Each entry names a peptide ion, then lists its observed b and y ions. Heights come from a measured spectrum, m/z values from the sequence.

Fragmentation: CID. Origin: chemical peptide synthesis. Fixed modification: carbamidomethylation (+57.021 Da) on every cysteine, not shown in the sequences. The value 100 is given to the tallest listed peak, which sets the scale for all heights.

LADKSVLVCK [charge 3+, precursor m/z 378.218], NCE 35
185.128 (20) b2
203.610 (4) y3^2+
214.629 (2) b4^2+
258.145 (1) b5^2+
260.152 (21) y4^2+
300.155 (10) b3
307.143 (12) y2
307.679 (9) b6^2+
309.686 (2) y5^2+
353.202 (4) y6^2+
364.221 (19) b7^2+
406.212 (54) y3
413.755 (4) b8^2+
417.249 (9) y7^2+
428.250 (3) b4
474.763 (96) y8^2+
510.281 (100) y9^2+
515.282 (5) b5
519.296 (33) y4
614.351 (20) b6
618.364 (1) y5
705.396 (3) y6
727.435 (4) b7

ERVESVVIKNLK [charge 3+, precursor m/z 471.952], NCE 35
147.113 (7) y1
251.671 (2) y4^2+
257.635 (2) b4^2+
260.197 (4) y2
286.151 (4) b2
301.151 (5) b5^2+
308.213 (16) y5^2+
350.685 (5) b6^2+
357.747 (44) y6^2+
374.240 (21) y3
385.219 (5) b3
400.219 (7) b7^2+
407.281 (12) y7^2+
450.797 (28) y8^2+
456.761 (19) b8^2+
502.335 (49) y4
514.262 (15) b4
515.319 (6) y9^2+
520.809 (4) b9^2+
564.853 (13) y10^2+
577.830 (16) b10^2+
601.294 (50) b5
615.419 (100) y5
634.372 (24) b11^2+
642.904 (11) y11^2+
700.362 (83) b6
714.487 (46) y6
799.431 (36) b7
813.556 (2) y7
912.515 (14) b8
1040.610 (2) b9

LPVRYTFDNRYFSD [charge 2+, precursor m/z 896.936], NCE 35
466.314 (3) b4
631.836 (9) b10^2+
687.310 (3) y5
713.367 (4) b11^2+
730.425 (1) b6
742.334 (4) y11^2+
786.902 (5) b12^2+
791.868 (2) y12^2+
801.353 (93) y6
830.418 (17) b13^2+
877.493 (3) b7
916.380 (2) y7
992.520 (100) b8
1063.448 (2) y8
1106.563 (2) b9
1164.496 (3) y9
1327.559 (5) y10

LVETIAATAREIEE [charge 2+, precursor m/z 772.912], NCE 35
277.103 (10) y2
342.202 (2) b3
390.187 (3) y3
443.250 (5) b4
513.801 (3) b10^2+
519.230 (6) y4
551.791 (2) y10^2+
556.334 (11) b5
578.322 (16) b11^2+
627.371 (9) b6
634.864 (32) b12^2+
666.836 (41) y12^2+
675.331 (26) y5
698.408 (15) b7
699.385 (100) b13^2+
716.370 (13) y13^2+
746.368 (22) y6
799.456 (4) b8
847.416 (20) y7
870.493 (4) b9
918.453 (22) y8
989.490 (34) y9
1026.594 (21) b10
1102.574 (3) y10
1155.637 (32) b11
1203.622 (3) y11
1268.721 (93) b12
1332.664 (2) y12
1397.763 (6) b13

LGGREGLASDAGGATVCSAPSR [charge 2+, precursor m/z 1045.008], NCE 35
359.204 (2) y3
384.235 (2) b4
430.241 (1) y4
513.278 (2) b5
517.273 (2) y5
677.304 (3) y6
683.383 (2) b7
754.421 (2) b8
776.372 (3) y7
841.453 (2) b9
877.420 (3) y8
914.436 (1) b20^2+
931.445 (2) y19^2+
948.457 (2) y9
956.480 (90) b10
957.952 (31) b21^2+
959.955 (9) y20^2+
988.466 (2) y21^2+
1005.478 (4) y10
1027.517 (22) b11
1062.500 (6) y11
1084.538 (2) b12
1133.537 (100) y12
1141.560 (2) b13
1212.597 (2) b14
1248.564 (6) y13
1335.596 (6) y14
1406.633 (6) y15
1412.713 (3) b16
1519.717 (1) y16
1572.744 (1) b17
1576.738 (7) y17
1659.776 (2) b18
1705.781 (3) y18
1730.813 (7) b19
1914.897 (1) b21

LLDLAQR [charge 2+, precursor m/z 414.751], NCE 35
175.119 (7) y1
227.175 (28) b2
244.153 (1) y4^2+
301.666 (5) y5^2+
303.178 (6) y2
342.202 (13) b3
358.208 (6) y6^2+
374.215 (16) y3
455.286 (8) b4
487.299 (13) y4
526.324 (7) b5
602.326 (100) y5
654.382 (3) b6
715.410 (6) y6

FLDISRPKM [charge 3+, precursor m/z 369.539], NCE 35
150.058 (3) y1
261.160 (20) b2
278.153 (1) y2
309.673 (3) y5^2+
376.187 (1) b3
415.232 (4) b7^2+
423.729 (100) y7^2+
479.279 (2) b8^2+
480.271 (43) y8^2+
489.271 (2) b4
618.339 (4) y5

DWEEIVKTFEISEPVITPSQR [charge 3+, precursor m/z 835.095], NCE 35
449.261 (52) y8^2+
450.727 (4) b7^2+
487.262 (45) y4
513.783 (4) y9^2+
557.299 (2) y10^2+
560.199 (2) b4
588.310 (47) y5
613.841 (2) y11^2+
639.306 (3) b10^2+
673.283 (4) b5
678.362 (1) y12^2+
695.848 (9) b11^2+
701.394 (27) y6
739.364 (8) b12^2+
772.351 (9) b6
800.462 (7) y7
803.885 (24) b13^2+
852.412 (3) b14^2+
866.467 (2) y15^2+
897.515 (100) y8
900.446 (2) b7
901.946 (15) b15^2+
958.488 (36) b16^2+
972.544 (1) y17^2+
1001.494 (5) b8
1009.012 (48) b17^2+
1026.558 (4) y9
1113.590 (6) y10
1148.562 (3) b9
1277.605 (7) b10
1390.689 (11) b11
1477.721 (4) b12
1606.764 (17) b13